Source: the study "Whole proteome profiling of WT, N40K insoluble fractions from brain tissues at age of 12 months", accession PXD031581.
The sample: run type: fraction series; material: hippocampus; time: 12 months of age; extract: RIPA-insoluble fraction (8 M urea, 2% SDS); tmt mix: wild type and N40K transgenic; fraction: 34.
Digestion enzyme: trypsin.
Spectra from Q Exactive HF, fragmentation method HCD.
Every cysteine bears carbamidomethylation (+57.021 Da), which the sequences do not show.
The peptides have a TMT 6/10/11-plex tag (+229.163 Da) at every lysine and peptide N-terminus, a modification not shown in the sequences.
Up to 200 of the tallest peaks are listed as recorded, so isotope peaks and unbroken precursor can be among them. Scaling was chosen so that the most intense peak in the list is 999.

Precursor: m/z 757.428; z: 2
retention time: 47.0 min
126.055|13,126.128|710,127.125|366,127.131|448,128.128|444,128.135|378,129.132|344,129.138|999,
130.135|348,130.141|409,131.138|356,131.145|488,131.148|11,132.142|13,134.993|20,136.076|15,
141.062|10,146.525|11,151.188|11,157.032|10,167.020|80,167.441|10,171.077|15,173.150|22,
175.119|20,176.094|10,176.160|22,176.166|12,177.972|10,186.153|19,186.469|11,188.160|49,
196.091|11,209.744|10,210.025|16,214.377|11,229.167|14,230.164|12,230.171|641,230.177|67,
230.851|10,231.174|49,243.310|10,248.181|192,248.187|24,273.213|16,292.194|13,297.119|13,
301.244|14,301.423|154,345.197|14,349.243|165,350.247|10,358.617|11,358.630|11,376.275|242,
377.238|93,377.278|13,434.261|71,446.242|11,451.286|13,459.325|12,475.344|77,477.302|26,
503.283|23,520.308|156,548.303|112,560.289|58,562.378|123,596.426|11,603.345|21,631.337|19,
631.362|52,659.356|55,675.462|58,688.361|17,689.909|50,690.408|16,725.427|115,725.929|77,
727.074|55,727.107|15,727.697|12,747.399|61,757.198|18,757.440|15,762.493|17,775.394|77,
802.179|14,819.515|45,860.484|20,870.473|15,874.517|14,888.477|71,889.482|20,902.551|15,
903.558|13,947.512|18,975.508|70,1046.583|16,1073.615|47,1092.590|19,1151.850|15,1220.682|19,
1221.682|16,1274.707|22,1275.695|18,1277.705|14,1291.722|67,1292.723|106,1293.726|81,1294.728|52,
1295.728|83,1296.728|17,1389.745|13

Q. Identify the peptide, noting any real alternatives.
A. FGNM[Oxidation]GSLSVK [almost certain]

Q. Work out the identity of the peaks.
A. 129.138 reporter ion; 126.128 reporter ion; 230.171 cleaved tag; 131.145 reporter ion; 127.131 reporter ion; 128.128 reporter ion; 130.141 reporter ion; 128.135 reporter ion; 127.125 reporter ion; 131.138 reporter ion; 130.135 reporter ion; 129.132 reporter ion; 376.275 y1; 349.243 a1; 520.308 a3; 562.378 y3; 725.427 parent-CH4SO 2+; 548.303 b3; 377.238 b1; 775.394 b6-CH4SO; 725.929 parent-CH4SO 2+ iso1; 475.344 y2; 434.261 b2; 888.477 b7-CH4SO; 975.508 b8-CH4SO; 675.462 y4; 231.174 cleaved tag iso1; 1073.615 y9-CH4SO; 819.515 y6; 889.482 b7-CH4SO iso1; 631.337 b4-CH4SO; 762.493 y5; 688.361 b5-CH4SO; 902.551 y7-CH4SO; 903.558 y7-CH4SO iso1; 132.142 reporter ion iso1; 377.278 y1 iso1; 131.148 reporter ion; 350.247 a1 iso1

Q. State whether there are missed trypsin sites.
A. No site was missed.

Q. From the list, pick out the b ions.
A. b1, b2 and b3.